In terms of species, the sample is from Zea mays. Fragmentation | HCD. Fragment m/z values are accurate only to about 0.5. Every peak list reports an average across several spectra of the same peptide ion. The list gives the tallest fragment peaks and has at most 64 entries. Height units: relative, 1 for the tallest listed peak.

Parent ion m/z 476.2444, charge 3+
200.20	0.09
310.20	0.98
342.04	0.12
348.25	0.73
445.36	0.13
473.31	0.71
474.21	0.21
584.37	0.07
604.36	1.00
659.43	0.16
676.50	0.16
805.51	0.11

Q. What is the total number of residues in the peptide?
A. The peptide is 11 residues long.

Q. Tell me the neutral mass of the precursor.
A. A neutral mass of 1425.711 Da follows from (m/z − 1.00728) × 3.

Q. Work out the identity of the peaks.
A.
310.20  y2
348.25  b3
473.31  y3
474.21  y3 13C
604.36  y4
659.43  b6-17
676.50  b6
805.51  b7-18

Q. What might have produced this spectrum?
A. PHLVQTFMYYK
Estimated probability: 99%
Not ruled out: none close

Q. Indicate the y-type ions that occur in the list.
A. y2, y3 and y4.